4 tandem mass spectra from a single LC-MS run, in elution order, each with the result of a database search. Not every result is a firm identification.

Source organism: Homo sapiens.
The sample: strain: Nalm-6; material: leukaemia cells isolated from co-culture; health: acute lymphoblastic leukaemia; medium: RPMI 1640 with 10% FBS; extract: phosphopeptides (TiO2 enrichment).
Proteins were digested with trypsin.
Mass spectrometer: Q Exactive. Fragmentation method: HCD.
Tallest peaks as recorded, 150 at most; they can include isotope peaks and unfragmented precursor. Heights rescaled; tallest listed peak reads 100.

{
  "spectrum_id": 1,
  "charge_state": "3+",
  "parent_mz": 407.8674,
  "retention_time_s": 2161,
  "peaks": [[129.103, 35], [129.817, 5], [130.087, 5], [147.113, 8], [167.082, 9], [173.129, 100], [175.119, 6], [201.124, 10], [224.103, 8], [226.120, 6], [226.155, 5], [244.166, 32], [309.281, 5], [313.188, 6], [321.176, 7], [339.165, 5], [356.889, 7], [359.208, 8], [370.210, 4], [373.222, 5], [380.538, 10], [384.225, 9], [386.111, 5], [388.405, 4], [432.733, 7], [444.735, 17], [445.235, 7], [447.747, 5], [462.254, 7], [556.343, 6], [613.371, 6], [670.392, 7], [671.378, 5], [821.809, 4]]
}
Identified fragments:
mz,ion
147.113,y1 +K
244.166,y2 +P
556.343,y5 +PSK
613.371,y6 +G
670.392,y7 +G
384.225,y8 2+ +P
201.124,b2 +SL
129.103,y1-H2O
130.087,y1-NH3
226.155,y2-H2O
462.254,y10-H3PO4 2+
173.129,a2
313.188,internal-PSK
370.210,internal-GPSK
Putative peptide: SLSS(+79.97)PGGPSKPK
Confidence in the match: 0.75
Next best: SLS(+79.97)SPGGPSKPK, 0.20
Too few site-determining ions to place the modification firmly.

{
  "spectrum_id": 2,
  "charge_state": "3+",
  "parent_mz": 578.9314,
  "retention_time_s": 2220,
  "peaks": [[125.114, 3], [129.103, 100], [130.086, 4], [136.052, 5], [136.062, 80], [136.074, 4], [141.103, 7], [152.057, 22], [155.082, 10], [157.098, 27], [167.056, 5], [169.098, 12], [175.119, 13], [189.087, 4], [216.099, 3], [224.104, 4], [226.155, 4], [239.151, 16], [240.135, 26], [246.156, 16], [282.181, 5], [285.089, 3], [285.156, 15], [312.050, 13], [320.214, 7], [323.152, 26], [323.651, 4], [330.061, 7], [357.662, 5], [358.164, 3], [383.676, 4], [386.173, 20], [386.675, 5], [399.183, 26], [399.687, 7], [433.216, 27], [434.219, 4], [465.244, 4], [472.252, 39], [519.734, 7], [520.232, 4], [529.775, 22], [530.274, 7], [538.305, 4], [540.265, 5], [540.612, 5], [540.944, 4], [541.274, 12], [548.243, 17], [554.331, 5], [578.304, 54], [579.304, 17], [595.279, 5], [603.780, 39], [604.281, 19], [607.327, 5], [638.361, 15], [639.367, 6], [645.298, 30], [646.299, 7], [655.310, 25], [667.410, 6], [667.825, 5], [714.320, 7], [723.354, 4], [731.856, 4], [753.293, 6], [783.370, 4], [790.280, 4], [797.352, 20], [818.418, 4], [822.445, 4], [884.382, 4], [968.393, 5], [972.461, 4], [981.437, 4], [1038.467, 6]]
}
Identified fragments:
mz,ion
175.119,y1 +R
433.216,y4 +GNS
548.243,y5 +D
645.298,y6 +P
323.152,y6 2+
157.098,b2 +GV
285.156,b3 +Q
638.361,b7
822.445,b9 +PS
714.320,y7-H3PO4
357.662,y7-H3PO4 2+
731.856,b16-H3PO4 2+
129.103,a2
323.651,y6 2+ M+1
358.164,y7-H3PO4 2+ M+1
434.219,y4 M+1
639.367,b7 M+1
646.299,y6 M+1
Putative peptide: GVQKPAGPSTS(+79.97)PDGNSR
Confidence in the match: 0.98
Intensity explained: 32%

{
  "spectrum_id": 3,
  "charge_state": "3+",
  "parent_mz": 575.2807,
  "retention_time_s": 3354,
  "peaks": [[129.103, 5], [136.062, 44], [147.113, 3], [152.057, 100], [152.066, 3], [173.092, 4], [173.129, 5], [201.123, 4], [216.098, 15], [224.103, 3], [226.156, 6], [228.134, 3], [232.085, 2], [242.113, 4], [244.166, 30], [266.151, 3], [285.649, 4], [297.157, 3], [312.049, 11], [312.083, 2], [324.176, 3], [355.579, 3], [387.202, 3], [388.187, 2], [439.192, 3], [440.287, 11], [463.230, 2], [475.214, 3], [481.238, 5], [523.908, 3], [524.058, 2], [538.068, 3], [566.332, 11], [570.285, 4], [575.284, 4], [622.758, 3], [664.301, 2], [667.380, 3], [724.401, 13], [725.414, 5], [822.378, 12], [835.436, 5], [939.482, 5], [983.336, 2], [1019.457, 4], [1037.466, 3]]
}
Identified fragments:
mz,ion
147.113,y1 +K
244.166,y2 +P
440.287,y4 +PV
664.301,y6 +GS(+79.97)
822.378,y8 +GT
1037.466,y10 +SQ
201.123,b2 +IS
129.103,y1-H2O
226.156,y2-H2O
566.332,y6-H3PO4
667.380,y7-H3PO4
724.401,y8-H3PO4
939.482,y10-H3PO4
1019.457,y10-H2O
570.285,b6-H2O
173.129,a2
575.284,p 3+
216.098,internal-GTG
Putative peptide: ISTASQVSQGTGS(+79.97)PVPK
Confidence in the match: 0.98
Intensity explained: 37%
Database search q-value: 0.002

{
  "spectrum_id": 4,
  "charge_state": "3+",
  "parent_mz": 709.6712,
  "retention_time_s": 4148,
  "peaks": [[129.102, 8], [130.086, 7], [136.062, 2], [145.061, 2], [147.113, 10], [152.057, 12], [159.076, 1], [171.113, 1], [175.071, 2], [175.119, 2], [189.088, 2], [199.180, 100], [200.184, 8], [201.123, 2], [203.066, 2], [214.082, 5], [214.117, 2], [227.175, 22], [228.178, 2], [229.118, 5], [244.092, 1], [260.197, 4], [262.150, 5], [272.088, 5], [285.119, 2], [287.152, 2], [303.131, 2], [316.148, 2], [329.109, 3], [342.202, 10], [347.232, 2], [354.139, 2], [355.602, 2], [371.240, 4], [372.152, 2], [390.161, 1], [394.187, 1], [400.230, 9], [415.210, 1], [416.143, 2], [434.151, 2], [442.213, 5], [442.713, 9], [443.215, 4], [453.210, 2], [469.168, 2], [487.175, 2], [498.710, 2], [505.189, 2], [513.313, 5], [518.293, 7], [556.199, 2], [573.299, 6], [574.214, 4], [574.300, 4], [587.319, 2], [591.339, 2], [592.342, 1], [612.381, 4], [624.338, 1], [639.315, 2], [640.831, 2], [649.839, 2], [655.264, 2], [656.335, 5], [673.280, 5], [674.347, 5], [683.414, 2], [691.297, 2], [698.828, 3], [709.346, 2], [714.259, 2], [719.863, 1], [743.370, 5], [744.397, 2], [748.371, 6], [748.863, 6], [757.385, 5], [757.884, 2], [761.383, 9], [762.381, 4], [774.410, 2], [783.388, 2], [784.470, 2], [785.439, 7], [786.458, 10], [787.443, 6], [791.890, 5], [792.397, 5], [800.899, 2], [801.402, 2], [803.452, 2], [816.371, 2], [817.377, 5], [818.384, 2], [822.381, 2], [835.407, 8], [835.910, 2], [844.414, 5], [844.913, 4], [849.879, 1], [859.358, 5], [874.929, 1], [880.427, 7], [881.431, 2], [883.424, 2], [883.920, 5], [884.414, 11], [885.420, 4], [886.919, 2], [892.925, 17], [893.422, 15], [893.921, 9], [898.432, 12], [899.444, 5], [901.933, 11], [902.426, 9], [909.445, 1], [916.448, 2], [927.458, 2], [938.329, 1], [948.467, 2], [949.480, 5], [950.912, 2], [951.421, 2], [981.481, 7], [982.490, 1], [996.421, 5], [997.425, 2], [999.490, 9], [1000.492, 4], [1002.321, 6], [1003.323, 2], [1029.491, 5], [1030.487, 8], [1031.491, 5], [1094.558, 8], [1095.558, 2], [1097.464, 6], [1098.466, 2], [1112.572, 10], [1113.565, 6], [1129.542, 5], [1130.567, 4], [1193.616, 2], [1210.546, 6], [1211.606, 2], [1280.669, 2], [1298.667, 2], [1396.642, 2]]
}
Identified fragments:
mz,ion
147.113,y1 +K
260.197,y2 +L
347.232,y3 +S
518.293,y5 +GN
859.358,y8 +SSS(+79.97)
996.421,y9 +H
498.710,y9 2+
1097.464,y10 +T
1210.546,y11 +L
1396.642,y13 +SV
698.828,y13 2+
849.879,y17 2+
950.912,y19 2+ +DS
227.175,b2 +LI
342.202,b3 +D
129.102,y1-H2O
130.086,y1-NH3
587.319,y6-H3PO4
674.347,y7-H3PO4
761.383,y8-H3PO4
898.432,y9-H3PO4
999.490,y10-H3PO4
1112.572,y11-H3PO4
1298.667,y13-H3PO4
649.839,y13-H3PO4 2+
757.385,y16-H3PO4 2+
800.899,y17-H3PO4 2+
844.414,y18-H3PO4 2+
901.933,y19-H3PO4 2+
199.180,a2
145.061,internal-SG
159.076,internal-SA
175.071,internal-SS
201.123,internal-SL
203.066,internal-DS
229.118,internal-ID
303.131,internal-SGSA
316.148,internal-IDS
200.184,a2 M+1
228.178,b2 M+1
757.884,y16-H3PO4 2+ M+1
762.381,y8-H3PO4 M+1
801.402,y17-H3PO4 2+ M+1
844.913,y18-H3PO4 2+ M+1
951.421,y19 2+ M+1
997.425,y9 M+1
1000.492,y10-H3PO4 M+1
1098.466,y10 M+1
Putative peptide: LIDSSGSASVLTHSSS(+79.97)GNSLK
Confidence in the match: 0.65
Next best: LIDSSGSASVLTHSS(+79.97)SGNSLK, 0.25; LIDSSGSASVLTHS(+79.97)SSGNSLK, 0.05
Too few site-determining ions to place the modification firmly.